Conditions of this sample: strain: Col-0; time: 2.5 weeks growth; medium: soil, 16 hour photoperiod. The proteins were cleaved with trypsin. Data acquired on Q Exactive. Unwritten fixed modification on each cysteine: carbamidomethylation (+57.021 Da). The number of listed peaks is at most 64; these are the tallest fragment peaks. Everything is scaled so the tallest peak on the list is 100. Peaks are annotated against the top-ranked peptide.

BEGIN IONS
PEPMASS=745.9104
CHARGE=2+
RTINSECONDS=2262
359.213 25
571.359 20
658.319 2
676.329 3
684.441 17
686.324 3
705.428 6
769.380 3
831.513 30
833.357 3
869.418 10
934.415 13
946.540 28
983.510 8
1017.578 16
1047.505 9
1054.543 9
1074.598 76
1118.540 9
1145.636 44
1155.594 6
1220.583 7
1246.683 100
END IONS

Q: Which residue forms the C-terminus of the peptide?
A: Arginine, i.e. R.

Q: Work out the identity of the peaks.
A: y5 571.359, y6 +I 684.441, y7 +F 831.513, y8 +D 946.540, y9 +A 1017.578, y10 +G 1074.598, y11 +A 1145.636, y12 +T 1246.683

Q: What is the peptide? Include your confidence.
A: MITAGADFIIVPSR
Confidence: confident
Other candidates: none

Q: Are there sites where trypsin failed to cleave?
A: No, none.

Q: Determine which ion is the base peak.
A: That peak, m/z 1246.683, is y12: the last 12 residues (TAGADFIIVPSR), charge 1+.

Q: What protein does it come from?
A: Granule-bound starch synthase 1, chloroplastic/amyloplastic (GBSS1, Q9MAQ0), residues 471 to 484 (other genes whose proteins hold it: 2).